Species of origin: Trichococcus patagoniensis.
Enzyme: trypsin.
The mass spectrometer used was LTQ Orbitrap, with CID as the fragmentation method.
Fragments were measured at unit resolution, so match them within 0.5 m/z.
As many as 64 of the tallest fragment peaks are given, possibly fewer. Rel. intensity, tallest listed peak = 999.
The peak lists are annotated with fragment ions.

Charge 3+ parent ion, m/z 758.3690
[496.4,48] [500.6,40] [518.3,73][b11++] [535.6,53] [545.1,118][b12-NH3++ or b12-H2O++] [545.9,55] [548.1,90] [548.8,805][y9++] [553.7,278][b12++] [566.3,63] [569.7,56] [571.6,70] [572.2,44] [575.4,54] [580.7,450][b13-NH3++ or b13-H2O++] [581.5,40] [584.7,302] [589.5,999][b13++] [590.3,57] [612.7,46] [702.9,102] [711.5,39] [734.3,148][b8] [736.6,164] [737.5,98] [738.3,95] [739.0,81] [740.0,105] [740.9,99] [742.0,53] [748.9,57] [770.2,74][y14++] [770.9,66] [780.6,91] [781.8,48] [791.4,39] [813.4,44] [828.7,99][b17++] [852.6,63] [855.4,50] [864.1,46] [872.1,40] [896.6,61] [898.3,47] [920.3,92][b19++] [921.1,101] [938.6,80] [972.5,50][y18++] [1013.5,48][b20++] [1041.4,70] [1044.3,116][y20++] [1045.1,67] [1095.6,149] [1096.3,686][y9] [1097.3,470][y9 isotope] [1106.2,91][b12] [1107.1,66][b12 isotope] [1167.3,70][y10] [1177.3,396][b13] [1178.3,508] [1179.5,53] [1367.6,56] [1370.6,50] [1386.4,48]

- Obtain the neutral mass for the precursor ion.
  First m/z − 1.00728, then × 3: 2272.085 Da.

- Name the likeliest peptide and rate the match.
  ANSGHPGLPM[Oxidation]GAAPM[Oxidation]AYALWTK
Chance of being right: 99%

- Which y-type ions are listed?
  y9, y10, y14, y18 and y20.

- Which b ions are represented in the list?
  b8, b11, b12, b13, b17, b19 and b20.